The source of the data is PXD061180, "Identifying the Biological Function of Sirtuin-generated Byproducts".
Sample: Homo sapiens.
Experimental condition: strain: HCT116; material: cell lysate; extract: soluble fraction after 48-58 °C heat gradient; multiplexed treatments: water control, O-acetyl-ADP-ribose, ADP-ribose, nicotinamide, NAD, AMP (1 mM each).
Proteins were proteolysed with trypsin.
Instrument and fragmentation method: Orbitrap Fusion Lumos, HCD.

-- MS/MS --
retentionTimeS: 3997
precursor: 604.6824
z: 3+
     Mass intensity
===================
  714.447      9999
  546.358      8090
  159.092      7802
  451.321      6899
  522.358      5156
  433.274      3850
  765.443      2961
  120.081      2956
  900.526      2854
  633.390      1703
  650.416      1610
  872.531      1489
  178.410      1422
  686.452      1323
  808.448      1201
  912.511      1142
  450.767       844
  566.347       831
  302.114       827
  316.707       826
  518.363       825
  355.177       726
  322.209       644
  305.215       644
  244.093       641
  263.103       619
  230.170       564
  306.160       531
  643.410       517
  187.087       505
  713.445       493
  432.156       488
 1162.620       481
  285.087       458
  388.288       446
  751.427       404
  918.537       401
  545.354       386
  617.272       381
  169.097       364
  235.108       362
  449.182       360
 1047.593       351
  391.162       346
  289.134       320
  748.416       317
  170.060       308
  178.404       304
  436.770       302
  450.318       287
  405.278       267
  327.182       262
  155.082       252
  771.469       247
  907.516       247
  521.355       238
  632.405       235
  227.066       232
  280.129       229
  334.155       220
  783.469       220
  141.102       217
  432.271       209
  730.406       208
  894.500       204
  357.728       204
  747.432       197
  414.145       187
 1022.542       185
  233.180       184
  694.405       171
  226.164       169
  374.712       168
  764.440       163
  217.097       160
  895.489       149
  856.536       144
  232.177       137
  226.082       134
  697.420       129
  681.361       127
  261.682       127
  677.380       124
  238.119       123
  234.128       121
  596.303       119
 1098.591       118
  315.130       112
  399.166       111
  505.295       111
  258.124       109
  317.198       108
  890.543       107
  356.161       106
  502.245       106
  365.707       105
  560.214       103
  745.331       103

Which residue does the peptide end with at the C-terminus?
Lysine, written K.

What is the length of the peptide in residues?
10 residues in total.

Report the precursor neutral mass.
1811.025 Da. Working: subtract the proton mass 1.00728 from the m/z, then multiply by 3.

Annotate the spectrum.
y1 = 451.321; y1 2+ = 226.164; y2 = 522.358; y2 2+ = 261.682; y3 = 650.416; y4 = 765.443; y5 = 912.511; y6 = 1098.591; b1 = 433.274; b2 = 546.358; b3 = 643.410; b4 = 714.447; b5 = 900.526; b6 = 1047.593; b7 = 1162.620; y3-H2O = 632.405; y3-NH3 = 633.390; y3-NH3 2+ = 317.198; y4-H2O = 747.432; y4-NH3 = 748.416; y4-NH3 2+ = 374.712; y5-H2O = 894.500; y5-NH3 = 895.489; b4-NH3 = 697.420; a1 = 405.278; a2 = 518.363; a4 = 686.452; a5 = 872.531; int(PA-CO) = 141.102; int(PA) = 169.097; int(FD-CO) = 235.108; int(DQ) = 244.093; int(AW) = 258.124; int(FD) = 263.103; int(WF-CO) = 306.160; int(DQA) = 315.130; int(WF) = 334.155; int(PAW) = 355.177; int(FDQ) = 391.162; int(WFD) = 449.182; int(PAWF) = 502.245; int(PAWFD) = 617.272; int(PAWFDQ) = 745.331; imm F = 120.081; imm W = 159.092; whole tag = 305.215

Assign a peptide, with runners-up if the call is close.
[TMTpro]-QLPAWFDQAK[TMTpro] (confident)

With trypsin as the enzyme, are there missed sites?
None were missed.

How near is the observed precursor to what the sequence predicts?
Against the calculated m/z of 604.6815, the error is +1.5 ppm.